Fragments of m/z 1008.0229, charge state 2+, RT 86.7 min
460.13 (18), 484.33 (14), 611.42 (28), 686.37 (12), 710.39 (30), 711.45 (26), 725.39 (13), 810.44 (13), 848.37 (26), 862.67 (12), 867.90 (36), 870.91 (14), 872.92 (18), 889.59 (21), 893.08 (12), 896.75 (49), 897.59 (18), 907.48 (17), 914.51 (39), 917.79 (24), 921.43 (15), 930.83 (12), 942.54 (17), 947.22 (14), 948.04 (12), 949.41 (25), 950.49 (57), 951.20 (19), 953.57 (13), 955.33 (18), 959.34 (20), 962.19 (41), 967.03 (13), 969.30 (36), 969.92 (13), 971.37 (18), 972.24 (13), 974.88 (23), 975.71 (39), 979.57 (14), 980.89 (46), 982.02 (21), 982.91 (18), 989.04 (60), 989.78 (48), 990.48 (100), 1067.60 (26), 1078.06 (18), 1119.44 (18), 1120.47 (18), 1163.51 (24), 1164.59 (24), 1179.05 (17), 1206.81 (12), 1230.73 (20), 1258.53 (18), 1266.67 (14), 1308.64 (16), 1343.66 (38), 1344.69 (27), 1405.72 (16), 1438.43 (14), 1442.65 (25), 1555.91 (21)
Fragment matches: none made
Rank 1: no reliable match

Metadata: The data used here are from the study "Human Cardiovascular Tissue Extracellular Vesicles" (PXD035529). The study characterises the proteome of tissue-entrapped extracellular vesicles from human cardiovascular tissues to understand their role in vascular and valvular calcification. Vesicles were isolated from carotid arteries (endarterectomy tissue) and aortic valves, both normal and diseased, by enzymatic digestion, serial ultracentrifugation and density-gradient separation. Protein cleavage by trypsin. MS/MS on Orbitrap Fusion Lumos, fragmentation by CID. Expect fragment mass errors of up to 0.5 m/z.